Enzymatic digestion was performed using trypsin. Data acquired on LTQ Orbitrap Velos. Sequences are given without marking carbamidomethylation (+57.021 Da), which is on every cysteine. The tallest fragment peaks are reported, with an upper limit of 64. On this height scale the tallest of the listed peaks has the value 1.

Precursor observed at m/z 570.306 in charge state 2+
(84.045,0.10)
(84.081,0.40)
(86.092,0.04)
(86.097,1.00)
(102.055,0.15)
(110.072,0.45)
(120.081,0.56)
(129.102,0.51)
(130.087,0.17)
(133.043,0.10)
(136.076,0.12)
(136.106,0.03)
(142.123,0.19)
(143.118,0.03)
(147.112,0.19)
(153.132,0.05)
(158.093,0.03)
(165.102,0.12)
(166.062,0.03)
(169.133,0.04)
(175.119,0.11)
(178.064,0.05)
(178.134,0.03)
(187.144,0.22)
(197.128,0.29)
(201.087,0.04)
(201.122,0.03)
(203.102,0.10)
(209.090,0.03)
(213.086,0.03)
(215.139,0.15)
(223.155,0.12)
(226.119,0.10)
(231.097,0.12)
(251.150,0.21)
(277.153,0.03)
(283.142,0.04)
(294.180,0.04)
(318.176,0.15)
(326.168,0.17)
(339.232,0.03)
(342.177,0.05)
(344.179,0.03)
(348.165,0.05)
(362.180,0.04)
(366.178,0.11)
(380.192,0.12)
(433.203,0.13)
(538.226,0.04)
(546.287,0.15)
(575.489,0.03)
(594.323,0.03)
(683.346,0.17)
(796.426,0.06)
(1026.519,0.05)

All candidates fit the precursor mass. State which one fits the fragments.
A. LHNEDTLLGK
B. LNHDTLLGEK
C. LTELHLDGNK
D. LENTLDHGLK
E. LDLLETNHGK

LTELHLDGNK, option C.

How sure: 99%
Fragment assignments: 84.045 [imm. E-H2O], 84.081 [imm. K-NH3], 86.097 [imm. L/I], 102.055 [imm. E], 110.072 [imm. H], 129.102 [y1-H2O], 130.087 [y1-NH3], 147.112 [y1], 187.144 [a2], 197.128 [b2-H2O], 203.102 [internal-TE-CO], 213.086 [internal-TE-H2O], 215.139 [b2], 223.155 [internal-LH-CO], 231.097 [internal-TE], 251.150 [internal-LH], 318.176 [y3], 326.168 [b3-H2O], 342.177 [y6 2+], 344.179 [b3], 362.180 [internal-ELH-H2O], 366.178 [internal-HLD], 380.192 [internal-ELH], 433.203 [y4], 546.287 [y5], 594.323 [b5], 683.346 [y6], 796.426 [y7], 1026.519 [y9]